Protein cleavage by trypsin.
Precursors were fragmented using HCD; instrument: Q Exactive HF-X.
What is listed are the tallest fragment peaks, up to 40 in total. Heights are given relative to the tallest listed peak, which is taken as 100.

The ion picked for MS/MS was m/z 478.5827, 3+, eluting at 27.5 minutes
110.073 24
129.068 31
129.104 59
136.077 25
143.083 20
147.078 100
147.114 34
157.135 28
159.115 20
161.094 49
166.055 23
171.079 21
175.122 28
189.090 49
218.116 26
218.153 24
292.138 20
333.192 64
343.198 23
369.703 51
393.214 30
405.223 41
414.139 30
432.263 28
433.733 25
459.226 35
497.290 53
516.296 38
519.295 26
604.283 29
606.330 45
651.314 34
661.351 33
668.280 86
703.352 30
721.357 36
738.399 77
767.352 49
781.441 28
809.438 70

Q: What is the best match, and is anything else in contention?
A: KGHYNIDSSVASR 99%

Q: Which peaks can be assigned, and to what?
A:
- imm(H), 110.073
- imm(Y), 136.077
- y1, 175.122
- b5-NH3++, 292.138
- y3, 333.192
- y4, 432.263
- y5, 519.295
- y6, 606.330
- y7-H2O, 703.352
- y7, 721.357

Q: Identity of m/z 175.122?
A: m/z 175.122 is y1: the last residue (R), charge 1+.

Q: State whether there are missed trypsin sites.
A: 1 missed, following K1.

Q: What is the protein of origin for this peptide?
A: Molecular chaperone (KII88_00655, A0AB35FXB8, Leuconostoc gelidum), residues 111 to 123; the same sequence is also encoded elsewhere (other genes: 2).

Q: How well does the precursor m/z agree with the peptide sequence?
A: Calc. m/z 478.5759, error +14.2 ppm.